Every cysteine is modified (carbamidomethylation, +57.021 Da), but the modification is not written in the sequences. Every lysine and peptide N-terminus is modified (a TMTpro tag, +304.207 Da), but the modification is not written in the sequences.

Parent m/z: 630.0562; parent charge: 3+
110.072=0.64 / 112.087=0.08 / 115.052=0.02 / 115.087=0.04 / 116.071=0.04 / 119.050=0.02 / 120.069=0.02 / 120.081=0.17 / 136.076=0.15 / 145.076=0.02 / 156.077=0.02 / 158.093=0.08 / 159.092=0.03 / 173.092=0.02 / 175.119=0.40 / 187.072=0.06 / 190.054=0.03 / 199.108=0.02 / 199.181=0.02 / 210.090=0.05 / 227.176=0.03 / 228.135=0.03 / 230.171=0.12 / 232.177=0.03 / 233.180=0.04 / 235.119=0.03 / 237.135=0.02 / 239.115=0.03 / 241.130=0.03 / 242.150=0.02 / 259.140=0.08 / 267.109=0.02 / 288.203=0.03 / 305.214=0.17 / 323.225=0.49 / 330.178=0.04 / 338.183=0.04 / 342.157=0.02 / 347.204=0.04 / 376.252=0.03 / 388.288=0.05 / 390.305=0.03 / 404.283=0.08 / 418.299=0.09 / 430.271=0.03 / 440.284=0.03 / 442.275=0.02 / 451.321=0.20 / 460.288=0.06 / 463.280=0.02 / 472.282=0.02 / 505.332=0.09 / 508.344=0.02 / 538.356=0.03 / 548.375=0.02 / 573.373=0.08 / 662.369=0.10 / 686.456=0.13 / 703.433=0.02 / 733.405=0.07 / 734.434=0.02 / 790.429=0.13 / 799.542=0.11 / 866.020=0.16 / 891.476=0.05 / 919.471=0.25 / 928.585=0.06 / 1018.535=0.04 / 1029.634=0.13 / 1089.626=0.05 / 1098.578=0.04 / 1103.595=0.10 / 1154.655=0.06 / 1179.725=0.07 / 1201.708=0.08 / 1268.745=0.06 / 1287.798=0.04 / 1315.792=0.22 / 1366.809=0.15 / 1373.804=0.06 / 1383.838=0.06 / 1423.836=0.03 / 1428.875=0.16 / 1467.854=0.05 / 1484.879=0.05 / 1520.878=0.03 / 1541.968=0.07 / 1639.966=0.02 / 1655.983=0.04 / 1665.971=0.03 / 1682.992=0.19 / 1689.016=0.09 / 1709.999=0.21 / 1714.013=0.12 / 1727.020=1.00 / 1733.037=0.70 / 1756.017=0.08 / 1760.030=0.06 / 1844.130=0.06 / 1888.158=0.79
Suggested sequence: VTPTRTEIIILATR (confidence 0.99)
Modified residues: only the fixed ones | Cleavages seen: 11 of 13 | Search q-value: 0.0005 | Taxon: Homo sapiens | Residues the ladder does not order: P3-T4, A12-T13
Annotation: 175.12: y1 +R, 347.20: y3 +AT, 460.29: y4 +L, 573.37: y5 +I, 686.46: y6 +I, 799.54: y7 +I, 928.59: y8 +E, 1029.63: y9 +T, 1383.84: y12 +PTR, 1484.88: y13 +T, 404.28: b1 +V, 505.33: b2 +T, 703.43: b4 +PT, 430.27: b5^2 +R, 1089.63: b7 +TE, 1315.79: b9 +II, 1428.88: b10 +I, 1541.97: b11 +L, 158.09: y1-NH3, 259.14: y2-NH3, 330.18: y3-NH3, 442.28: y4-H2O, 1366.81: y12-NH3, 1467.85: y13-NH3, 734.43: y13-NH3^2, 472.28: b6-NH3^2, 1287.80: a9, 1888.16: precursor, 112.09: imm(R-NH3), 305.21: cleaved tag

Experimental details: The material is from Homo sapiens. Digestion of the proteins employed trypsin. The spectra were recorded on Q Exactive HF-X. The software merged each recognised isotope cluster into one peak at charge 1.